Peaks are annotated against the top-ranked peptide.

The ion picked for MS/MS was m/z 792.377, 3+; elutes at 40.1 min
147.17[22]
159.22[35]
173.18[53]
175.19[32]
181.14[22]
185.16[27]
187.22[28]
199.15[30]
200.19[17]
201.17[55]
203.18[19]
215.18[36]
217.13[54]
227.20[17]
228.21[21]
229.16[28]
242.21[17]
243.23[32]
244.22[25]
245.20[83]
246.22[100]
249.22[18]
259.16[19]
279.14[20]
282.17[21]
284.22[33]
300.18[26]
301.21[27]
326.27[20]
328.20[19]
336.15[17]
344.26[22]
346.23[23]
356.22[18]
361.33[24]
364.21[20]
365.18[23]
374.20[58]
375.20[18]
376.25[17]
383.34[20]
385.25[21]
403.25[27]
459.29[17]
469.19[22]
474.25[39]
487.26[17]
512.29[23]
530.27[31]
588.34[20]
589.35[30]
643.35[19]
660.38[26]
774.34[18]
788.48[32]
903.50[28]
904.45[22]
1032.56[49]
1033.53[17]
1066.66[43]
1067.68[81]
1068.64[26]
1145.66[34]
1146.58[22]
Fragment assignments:
175.19  y(1) +R
246.22  y(2) +A
361.33  y(3) +D
181.14  y(3) 2+
474.25  y(4) +I
589.35  y(5) +D
660.38  y(6) +A
788.48  y(7) +Q
903.50  y(8) +D
1032.56  y(9) +E
1145.66  y(10) +I
245.20  b(2) +DE
374.20  b(3) +E
487.26  b(4) +L
588.34  b(5) +T
228.21  y(2)-H2O
229.16  y(2)-NH3
344.26  y(3)-NH3
643.35  y(6)-NH3
227.20  b(2)-H2O
356.22  b(3)-H2O
469.19  b(4)-H2O
217.13  a(2)
346.23  a(3)
459.29  a(4)
375.20  b(3) M+1
1033.53  y(9) M+1
1146.58  y(10) M+1
Call: DEELTPTTTEIIEDQADIDAR
Estimated confidence: high, 99%
Molecular formula: C98H159N25O43
Calculated mass: 2374.1024 Da
Explained intensity: 48%
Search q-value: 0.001
Source protein: Cell division cycle 5-like protein (LOC552527, A0A7M7RAG4)
Taxon: Apis mellifera
Measured neutral mass: 2374.109 Da

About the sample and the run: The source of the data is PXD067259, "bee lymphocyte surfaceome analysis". The sample derives from Apis mellifera. Recorded for this sample: material: hemocytes; extract: cell-surface tryptic shaving peptides. Protease: trypsin. The spectra come from Orbitrap Exploris 240, and fragmentation was by HCD. Low-resolution MS/MS; allow 0.5 m/z on fragment masses.